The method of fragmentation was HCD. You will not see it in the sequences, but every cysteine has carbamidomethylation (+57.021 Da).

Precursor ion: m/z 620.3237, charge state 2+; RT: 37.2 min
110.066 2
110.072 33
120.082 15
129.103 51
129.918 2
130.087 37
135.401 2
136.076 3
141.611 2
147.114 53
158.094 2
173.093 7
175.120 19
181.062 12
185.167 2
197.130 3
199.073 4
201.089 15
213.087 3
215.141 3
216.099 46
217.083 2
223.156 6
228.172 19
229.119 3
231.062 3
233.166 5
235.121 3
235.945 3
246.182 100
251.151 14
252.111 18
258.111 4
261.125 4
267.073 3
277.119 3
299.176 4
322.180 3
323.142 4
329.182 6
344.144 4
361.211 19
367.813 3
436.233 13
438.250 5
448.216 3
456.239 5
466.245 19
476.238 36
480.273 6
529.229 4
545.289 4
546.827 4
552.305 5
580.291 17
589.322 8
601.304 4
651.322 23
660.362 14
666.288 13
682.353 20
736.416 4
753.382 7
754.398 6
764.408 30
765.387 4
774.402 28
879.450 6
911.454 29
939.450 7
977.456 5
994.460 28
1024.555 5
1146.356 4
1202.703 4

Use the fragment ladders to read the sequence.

For precursor m/z 620.3237 and charge 2+: neutral mass 1238.633 Da.

y ions in order from the C-terminus, measured from water plus a proton (19.018):
y1 147.114: +128.096 = K
y2 246.182: +99.068 = V
y3 361.211: +115.029 = D
y4 476.238: +115.027 = a mass that would fit D
y5 589.322: +113.084 = L/I
y6 660.362: +71.040 = A
y7 774.402: +114.040 = N
y8 911.454: +137.052 = H
y9 1024.555: +113.101 = L/I
Remaining mass between the last y ion and MH+: 215.09 = a gap (could be N + T, or Q + S, in either order)

b series | from N-terminus | start H+ (1.007):
b2 216.099: +215.092 = a gap (could be N + T, or Q + S, in either order)
b3 329.182: +113.083 = L/I
b4 466.245: +137.063 = H
b5 580.291: +114.046 = N
b6 651.322: +71.031 = A
b7 764.408: +113.086 = L/I
b8 879.450: +115.042 = a mass that would fit D
b9 994.460: +115.010 = D
Whole peptide (MH+, less water) minus the last b ion: 227.17 = a gap (could be K + V, in either order)

These steps get as far as {215.092}LHNAL{115.042}DVK, leaving the gaps open. Leu and Ile weigh the same, so both are written L.

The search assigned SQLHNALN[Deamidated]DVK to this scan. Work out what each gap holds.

215.092: SQ, 215.091 by calculation
115.042: N[Deamidated], 115.027 by calculation
Its calculated mass is 1238.626 Da, and the precursor gives 1238.633.

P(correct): 99%
Peak assignments: imm. H = 110.072, y1-H2O = 129.103, y1-NH3 = 130.087, y1 = 147.114, b2-NH3 = 199.073, b2 = 216.099, LH-CO internal = 223.156, y2-H2O = 228.172, LN[Deamidated] internal = 229.119, N[Deamidated]D internal = 231.062, y2 = 246.182, LH internal = 251.151, HN internal = 252.111, b3 = 329.182, LN[Deamidated]D internal = 344.144, y3 = 361.211, LHNA internal = 436.233, a4 = 438.250, y8^2+ = 456.239, b4 = 466.245, y4 = 476.238, b5 = 580.291, y5 = 589.322, b6 = 651.322, y6 = 660.362, a7 = 736.416, b7 = 764.408, y7 = 774.402, b8 = 879.450, y8 = 911.454, b9-NH3 = 977.456, b9 = 994.460, y9 = 1024.555